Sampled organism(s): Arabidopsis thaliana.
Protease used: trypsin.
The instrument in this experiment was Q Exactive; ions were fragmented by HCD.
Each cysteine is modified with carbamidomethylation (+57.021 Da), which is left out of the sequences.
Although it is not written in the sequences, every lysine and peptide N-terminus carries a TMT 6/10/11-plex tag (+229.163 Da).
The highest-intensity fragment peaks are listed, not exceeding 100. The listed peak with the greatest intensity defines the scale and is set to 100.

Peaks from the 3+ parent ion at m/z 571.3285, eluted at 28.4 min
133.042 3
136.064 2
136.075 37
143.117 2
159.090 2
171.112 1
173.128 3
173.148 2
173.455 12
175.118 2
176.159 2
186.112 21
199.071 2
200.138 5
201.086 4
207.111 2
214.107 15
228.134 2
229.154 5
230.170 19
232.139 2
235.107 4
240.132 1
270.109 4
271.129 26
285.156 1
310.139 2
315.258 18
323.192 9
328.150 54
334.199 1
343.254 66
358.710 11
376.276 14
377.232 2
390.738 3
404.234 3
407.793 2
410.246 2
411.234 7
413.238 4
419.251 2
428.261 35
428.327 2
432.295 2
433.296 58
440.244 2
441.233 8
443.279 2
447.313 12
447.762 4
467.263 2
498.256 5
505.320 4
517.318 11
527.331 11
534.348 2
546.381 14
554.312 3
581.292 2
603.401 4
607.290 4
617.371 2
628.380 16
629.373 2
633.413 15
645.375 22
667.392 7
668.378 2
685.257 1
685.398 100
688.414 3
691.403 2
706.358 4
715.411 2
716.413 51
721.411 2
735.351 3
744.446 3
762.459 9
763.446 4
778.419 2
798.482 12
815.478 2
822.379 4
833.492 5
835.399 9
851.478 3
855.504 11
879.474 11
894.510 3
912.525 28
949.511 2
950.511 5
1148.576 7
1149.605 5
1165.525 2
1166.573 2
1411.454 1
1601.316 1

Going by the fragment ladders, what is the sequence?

Precursor: m/z 571.3285; charge: 3+; neutral mass: 1710.964 Da.

y series, read from the C-terminus, starting from water plus a proton (19.018):
y1 376.276: +357.258 = K(+229.16)
y2 433.296: +57.020 = G
y3 546.381: +113.085 = L/I
y4 633.413: +87.032 = S
y5 762.459: +129.046 = E
y6 833.492: +71.033 = A
Subtract the last y ion from the whole peptide (MH+): 878.48 = a gap, not read here

Starting from a proton (1.007), the b series reads from the N-terminus:
b2 404.234: +403.227 = maybe S + S, after taking off the terminal +229.16
b3 517.318: +113.084 = L/I
b4 645.375: +128.057 = Q
b5 716.413: +71.038 = A
b6 879.474: +163.061 = Y
b7 950.511: +71.037 = A

Result: <403.227>LQAYAESLGK, incomplete where a mass is shown. Any L could be I.

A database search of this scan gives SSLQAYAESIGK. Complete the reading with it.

- (tmt)-SS: calculated 403.227, observed 403.227
The whole peptide comes to 1710.956 Da, against 1710.964 measured.

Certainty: high, 90%
Peak annotations: 136.075 is immonium Y, 230.170 is intact tag, 376.276 is y1+, 404.234 is b2+, 433.296 is y2+, 517.318 is b3+, 546.381 is y3+, 633.413 is y4+, 645.375 is b4+, 688.414 is a5+, 716.413 is b5+, 744.446 is y5-H2O+, 762.459 is y5+, 815.478 is y6-H2O+, 833.492 is y6+, 851.478 is a6+, 879.474 is b6+, 950.511 is b7+, 1148.576 is b9-H2O+